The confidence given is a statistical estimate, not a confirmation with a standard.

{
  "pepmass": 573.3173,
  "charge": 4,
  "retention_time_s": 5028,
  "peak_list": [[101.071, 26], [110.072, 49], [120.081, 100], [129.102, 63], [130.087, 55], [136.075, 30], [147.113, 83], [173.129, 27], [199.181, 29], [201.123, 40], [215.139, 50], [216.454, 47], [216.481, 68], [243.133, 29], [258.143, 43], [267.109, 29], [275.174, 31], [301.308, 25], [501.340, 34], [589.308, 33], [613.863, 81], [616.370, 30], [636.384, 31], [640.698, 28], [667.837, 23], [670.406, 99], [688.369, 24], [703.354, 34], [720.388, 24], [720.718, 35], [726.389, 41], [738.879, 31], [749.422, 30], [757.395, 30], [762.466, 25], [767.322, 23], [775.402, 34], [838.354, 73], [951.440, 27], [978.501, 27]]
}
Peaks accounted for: 147.113 [y_1 +K], 275.174 [y_2 +Q], 501.340 [y_4 +LL], 616.370 [y_5 +D], 613.863 [y_11²⁺], 670.406 [y_12²⁺ +L], 762.466 [y_14²⁺ +AL], 726.389 [y_19³⁺], 243.133 [b_2 +LE], 767.322 [b_6], 838.354 [b_7 +A], 951.440 [b_8 +L], 738.879 [b_13²⁺], 129.102 [y_1-H2O], 130.087 [y_1-NH3], 258.143 [y_2-NH3], 215.139 [a_2], 267.109 [internal EH], 101.071 [imm Q], 110.072 [imm H]
Candidates: {"LEEHEEALLGRAQVVDLLQK": 0.99}
Modifications: none
Monoisotopic mass: 2289.2329 Da
Precursor error: +3.2 ppm
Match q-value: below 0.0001
Protein match: Golgb1 protein (Golgb1, B2RWW2)
Precursor neutral mass: 2289.240 Da
Residues the ladder does not order: E3-E6, G10-Q13

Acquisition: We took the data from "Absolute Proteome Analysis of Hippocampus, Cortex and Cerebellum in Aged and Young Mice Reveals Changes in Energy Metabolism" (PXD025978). The sample analysed here came from Mus musculus. Sample details: strain: C57BL/10J; extract: SDS lysate, MED FASP LysC and trypsin digest. Proteins were digested with trypsin. The measurements used Q Exactive HF as the mass spectrometer and HCD for fragmentation.